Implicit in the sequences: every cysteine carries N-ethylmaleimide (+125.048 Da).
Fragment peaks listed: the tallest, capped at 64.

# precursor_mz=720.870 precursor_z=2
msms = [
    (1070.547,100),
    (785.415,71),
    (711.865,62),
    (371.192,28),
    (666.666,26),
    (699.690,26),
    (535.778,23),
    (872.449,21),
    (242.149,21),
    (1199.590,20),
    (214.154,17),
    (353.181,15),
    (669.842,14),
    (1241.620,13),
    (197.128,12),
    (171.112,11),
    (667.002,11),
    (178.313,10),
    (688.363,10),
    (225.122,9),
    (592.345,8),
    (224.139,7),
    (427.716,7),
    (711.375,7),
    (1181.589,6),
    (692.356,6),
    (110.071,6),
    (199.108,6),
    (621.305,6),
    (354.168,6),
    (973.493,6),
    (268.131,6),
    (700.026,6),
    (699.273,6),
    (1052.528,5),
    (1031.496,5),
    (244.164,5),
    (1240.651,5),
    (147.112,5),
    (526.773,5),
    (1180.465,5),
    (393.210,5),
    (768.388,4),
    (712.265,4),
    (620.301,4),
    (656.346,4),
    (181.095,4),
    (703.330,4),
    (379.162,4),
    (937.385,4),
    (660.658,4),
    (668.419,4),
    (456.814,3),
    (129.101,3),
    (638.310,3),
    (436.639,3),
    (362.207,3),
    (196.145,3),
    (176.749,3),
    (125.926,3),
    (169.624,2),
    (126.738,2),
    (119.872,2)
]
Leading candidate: QLEPTSPPGATTNK
Reliability: confident, 99%
Also possible: -
Formula: C61H101N17O23; Monoisotopic mass: 1439.7256 Da; Matched intensity: 66%; Cleavages seen: 8 of 13; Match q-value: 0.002
Labelled peaks: 1070.547 = y11; 785.415 = y8; 711.865 = prec-H2O++; 371.192 = b3; 535.778 = y11++; 872.449 = y9; 242.149 = b2; 1199.590 = y12; 214.154 = a2; 353.181 = b3-H2O; 171.112 = internal PT-CO; 688.363 = y7; 225.122 = b2-NH3; 224.139 = b2-H2O; 1181.589 = y12-H2O; 199.108 = internal PT; 354.168 = b3-NH3; 973.493 = y10; 1052.528 = y11-H2O; 147.112 = y1; 526.773 = y11-H2O++; 393.210 = y8++; 768.388 = y8-NH3; 181.095 = internal PT-H2O; 129.101 = y1-H2O; 638.310 = b6-H2O; 362.207 = y3

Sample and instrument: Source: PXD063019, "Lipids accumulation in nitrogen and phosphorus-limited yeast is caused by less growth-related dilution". The study covers Yarrowia lipolytica and Rhodotorula toruloides. Recorded for this sample: strain: IFO0880; material: cells; method: label-free data-dependent acquisition, Orbitrap Fusion Lumos. For digestion, trypsin was used. Fragmentation was carried out by HCD.